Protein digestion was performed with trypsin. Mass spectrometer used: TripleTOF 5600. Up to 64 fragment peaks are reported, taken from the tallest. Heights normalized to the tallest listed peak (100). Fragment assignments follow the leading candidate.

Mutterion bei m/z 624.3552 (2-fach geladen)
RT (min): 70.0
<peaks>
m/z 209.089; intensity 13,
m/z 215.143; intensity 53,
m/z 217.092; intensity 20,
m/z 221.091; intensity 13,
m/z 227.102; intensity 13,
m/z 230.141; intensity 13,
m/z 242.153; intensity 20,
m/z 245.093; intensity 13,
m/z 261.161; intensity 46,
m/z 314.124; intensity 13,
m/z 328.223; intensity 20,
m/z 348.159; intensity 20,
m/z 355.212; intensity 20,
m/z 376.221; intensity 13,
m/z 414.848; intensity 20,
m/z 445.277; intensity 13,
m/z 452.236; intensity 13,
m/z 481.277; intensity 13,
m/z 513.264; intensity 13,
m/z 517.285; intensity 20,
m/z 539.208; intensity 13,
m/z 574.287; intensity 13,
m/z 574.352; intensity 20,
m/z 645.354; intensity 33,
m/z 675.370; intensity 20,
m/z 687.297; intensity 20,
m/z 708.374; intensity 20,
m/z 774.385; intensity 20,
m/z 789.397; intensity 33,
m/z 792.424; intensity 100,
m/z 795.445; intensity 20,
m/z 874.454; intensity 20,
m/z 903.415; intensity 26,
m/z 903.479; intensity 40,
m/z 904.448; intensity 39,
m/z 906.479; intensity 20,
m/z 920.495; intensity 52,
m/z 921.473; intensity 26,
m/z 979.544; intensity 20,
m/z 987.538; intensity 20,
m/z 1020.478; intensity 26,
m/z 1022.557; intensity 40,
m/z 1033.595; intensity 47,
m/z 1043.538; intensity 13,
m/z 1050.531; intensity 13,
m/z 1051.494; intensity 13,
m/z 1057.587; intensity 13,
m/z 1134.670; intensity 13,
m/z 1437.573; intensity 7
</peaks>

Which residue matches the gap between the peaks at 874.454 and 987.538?
The residue mass of leucine or isoleucine (L/I) is 113.084, which matches the gap of 113.084.

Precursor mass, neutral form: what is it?
First m/z − 1.00728, then × 2: 1246.696 Da.

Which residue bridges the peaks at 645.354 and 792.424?
Peak-to-peak difference 147.070; matches phenylalanine (F), residue mass 147.068.

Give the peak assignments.
215.143 (b2), 261.161 (y2), 328.223 (b3), 445.277 (y4), 452.236 (y8-NH3²⁺), 517.285 (y9²⁺), 645.354 (y6), 792.424 (y7), 874.454 (b8), 920.495 (y8), 987.538 (b9)

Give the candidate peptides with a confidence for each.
{"TLIQFAEALNK": "99%"}

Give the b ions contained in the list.
b2, b3, b8 and b9.

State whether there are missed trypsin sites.
The peptide contains none.

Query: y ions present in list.
y2, y4, y6, y7, y8 and y9.

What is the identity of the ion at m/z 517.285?
The signal at m/z 517.285 corresponds to y9²⁺, namely the last 9 residues (IQFAEALNK), charge 2+.